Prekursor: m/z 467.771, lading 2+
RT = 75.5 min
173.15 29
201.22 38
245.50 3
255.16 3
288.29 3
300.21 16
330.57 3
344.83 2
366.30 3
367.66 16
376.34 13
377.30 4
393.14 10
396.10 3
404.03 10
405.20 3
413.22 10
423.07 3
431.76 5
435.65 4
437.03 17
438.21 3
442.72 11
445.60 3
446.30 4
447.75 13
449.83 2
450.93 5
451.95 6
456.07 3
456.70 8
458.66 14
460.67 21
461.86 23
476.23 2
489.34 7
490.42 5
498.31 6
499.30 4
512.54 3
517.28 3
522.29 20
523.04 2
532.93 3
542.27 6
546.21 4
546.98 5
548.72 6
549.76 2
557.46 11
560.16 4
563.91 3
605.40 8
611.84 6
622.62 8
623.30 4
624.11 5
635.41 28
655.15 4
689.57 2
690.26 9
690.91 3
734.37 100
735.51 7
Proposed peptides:
1. TVVIEFAR	0.95
Modifications: none
Chemical formula: C43H71N11O12
Monoisotopic mass: 933.5284 Da
Cleavages seen: 4 of 7
Source protein: Uncharacterized protein (PAPYR_6440, A0ABQ8UF94)
Neutral mass: 933.527 Da
Residues the ladder does not order: T1-V2, F6-R8
Assigned peaks:
- 173.15: a2
- 201.22: b2
- 300.21: b3
- 367.66: y6^2
- 393.14: y3
- 413.22: b4
- 458.66: precursor-H2O^2
- 522.29: y4
- 542.27: b5
- 635.41: y5
- 734.37: y6
- 735.51: y6+i

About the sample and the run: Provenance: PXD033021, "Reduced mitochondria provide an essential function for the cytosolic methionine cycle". Organism of origin: Paratrimastix pyriformis. Sample details: material: cells; tmt channels: differential centrifugation subcellular fractions (LOPIT). Digestion protease: trypsin. Fragmentation was carried out by CID, with Orbitrap Fusion as the instrument. Fragments were measured at unit resolution, so match them within 0.5 m/z.